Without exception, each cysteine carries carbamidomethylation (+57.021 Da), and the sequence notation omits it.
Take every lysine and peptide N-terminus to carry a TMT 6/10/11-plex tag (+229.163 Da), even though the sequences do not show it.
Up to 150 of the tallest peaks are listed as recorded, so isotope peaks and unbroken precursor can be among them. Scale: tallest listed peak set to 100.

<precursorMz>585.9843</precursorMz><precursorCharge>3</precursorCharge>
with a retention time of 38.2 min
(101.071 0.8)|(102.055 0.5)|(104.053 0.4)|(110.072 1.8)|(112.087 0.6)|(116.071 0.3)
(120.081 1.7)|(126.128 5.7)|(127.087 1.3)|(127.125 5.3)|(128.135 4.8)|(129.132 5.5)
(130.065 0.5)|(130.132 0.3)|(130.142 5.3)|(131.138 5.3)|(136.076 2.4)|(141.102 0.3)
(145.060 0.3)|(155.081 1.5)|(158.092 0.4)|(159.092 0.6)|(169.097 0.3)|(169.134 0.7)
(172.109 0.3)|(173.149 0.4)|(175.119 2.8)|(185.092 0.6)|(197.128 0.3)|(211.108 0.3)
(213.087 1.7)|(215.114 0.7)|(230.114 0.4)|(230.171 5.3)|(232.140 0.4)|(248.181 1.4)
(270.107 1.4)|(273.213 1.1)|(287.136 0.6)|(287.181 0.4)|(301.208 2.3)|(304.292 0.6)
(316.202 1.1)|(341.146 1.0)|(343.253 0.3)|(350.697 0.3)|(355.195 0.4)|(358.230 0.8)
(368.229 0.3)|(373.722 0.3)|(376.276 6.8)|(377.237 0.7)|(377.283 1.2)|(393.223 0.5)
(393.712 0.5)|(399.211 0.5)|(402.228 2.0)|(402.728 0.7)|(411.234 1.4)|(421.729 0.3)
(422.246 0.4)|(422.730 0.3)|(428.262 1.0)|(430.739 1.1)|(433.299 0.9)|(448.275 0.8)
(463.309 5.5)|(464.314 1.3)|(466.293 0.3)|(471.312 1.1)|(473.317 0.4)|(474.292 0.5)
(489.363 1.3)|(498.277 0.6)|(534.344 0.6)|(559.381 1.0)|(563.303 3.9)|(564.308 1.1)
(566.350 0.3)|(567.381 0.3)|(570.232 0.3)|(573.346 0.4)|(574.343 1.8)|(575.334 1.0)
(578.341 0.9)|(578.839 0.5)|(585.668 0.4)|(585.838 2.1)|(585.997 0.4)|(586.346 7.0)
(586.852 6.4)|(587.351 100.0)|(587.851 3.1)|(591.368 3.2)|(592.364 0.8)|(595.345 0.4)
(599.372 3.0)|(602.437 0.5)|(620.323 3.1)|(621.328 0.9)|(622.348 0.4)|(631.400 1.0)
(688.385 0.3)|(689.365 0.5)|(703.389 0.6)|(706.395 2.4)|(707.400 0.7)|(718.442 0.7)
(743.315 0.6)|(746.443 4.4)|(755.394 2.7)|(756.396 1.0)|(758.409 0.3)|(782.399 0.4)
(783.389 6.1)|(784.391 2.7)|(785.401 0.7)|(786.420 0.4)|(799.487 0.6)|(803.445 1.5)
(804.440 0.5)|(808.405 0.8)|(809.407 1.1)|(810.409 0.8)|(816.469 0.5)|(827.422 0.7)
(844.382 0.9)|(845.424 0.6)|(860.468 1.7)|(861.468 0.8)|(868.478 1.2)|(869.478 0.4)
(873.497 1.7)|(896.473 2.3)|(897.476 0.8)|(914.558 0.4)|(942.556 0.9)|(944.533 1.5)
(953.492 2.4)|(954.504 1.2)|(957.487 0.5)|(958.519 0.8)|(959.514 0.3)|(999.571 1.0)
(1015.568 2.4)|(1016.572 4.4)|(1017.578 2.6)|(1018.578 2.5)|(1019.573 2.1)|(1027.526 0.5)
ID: AFN[Deamidated]GYLGPDQSK
Reliability: high, 99%
Could also be: none close
Error: +3.7 ppm; Share of listed intensity explained: 38%; Bonds covered: 11 of 11; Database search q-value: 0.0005; Protein: S-formylglutathione hydrolase (Esd, B0BNE5); Protein positions: 187-198; Measured neutral mass: 1754.931 Da; Residues the ladder does not order: none
Interpreted peaks: 101.071 is Q immonium, 120.081 is F immonium, 126.128 is reporter, 127.087 is int GP-CO, 127.125 is reporter, 128.135 is reporter, 129.132 is reporter, 130.132 is reporter, 130.142 is reporter, 131.138 is reporter, 136.076 is Y immonium, 155.081 is int GP, 185.092 is int PD-CO, 213.087 is int PD, 230.171 is cleaved tag, 270.107 is int GPD, 273.213 is a1, 287.181 is y3-H2O++, 301.208 is b1, 341.146 is int PDQ, 376.276 is y1, 377.283 is y1 M+1, 393.223 is y5-H2O++, 393.712 is y5-NH3++, 402.228 is y5++, 402.728 is y5++ M+1, 421.729 is y6-H2O++, 430.739 is y6++, 448.275 is b2, 463.309 is y2, 464.314 is y2 M+1, 563.303 is b3, 564.308 is b3 M+1, 574.343 is y3-NH3, 591.368 is y3, 620.323 is b4, 621.328 is b4 M+1, 688.385 is y4-H2O, 689.365 is y4-NH3, 706.395 is y4, 707.400 is y4 M+1, 755.394 is a5, 756.396 is a5 M+1, 783.389 is b5, 784.391 is b5 M+1, 786.420 is y5-NH3, 803.445 is y5, 860.468 is y6, 861.468 is y6 M+1, 868.478 is a6, 869.478 is a6 M+1, 896.473 is b6, 897.476 is b6 M+1, 953.492 is b7, 954.504 is b7 M+1

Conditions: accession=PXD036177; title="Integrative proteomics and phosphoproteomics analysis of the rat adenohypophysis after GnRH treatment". Sample organism: Rattus norvegicus. The sample: material: adenohypophysis; multiplexed conditions: negative control and GnRH (gonadorelin) treated. Peptides were produced with trypsin as the protease. MS/MS on Q Exactive HF, fragmentation by HCD.